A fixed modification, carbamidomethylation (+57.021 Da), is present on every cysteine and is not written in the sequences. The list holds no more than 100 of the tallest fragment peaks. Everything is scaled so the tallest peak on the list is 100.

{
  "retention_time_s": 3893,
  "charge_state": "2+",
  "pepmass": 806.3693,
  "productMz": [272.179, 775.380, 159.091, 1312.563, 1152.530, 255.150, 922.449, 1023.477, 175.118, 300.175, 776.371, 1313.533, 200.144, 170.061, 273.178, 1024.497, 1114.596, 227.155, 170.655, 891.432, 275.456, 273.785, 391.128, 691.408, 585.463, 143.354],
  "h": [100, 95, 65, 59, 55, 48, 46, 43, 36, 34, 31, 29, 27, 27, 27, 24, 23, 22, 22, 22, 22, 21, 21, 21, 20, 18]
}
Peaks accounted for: 175.118 [y(1) +R], 775.380 [y(6)], 922.449 [y(7) +F], 1023.477 [y(8) +T], 1152.530 [y(9) +E], 1312.563 [y(10) +C], 300.175 [b(2) +WL], 272.179 [a(2)], 391.128 [int. CET], 159.091 [imm W]
Sequence: WLCETFPTCLER
Reliability: 99%
Modified residues: only the fixed ones | Elemental formula: C71H106N18O21S2 | Mass error: +1.2 ppm | Stretches of unproven order: W1-L2, P7-E11

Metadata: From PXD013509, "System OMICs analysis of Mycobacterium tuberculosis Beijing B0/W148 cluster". The sample analysed here came from Mycobacterium tuberculosis. Conditions of this sample: material: cells; medium: Middlebrook 7H9 with OADC; extract: whole-cell lysate, in-gel trypsin digest. Protease for the digest: trypsin. Spectrometer: Q Exactive.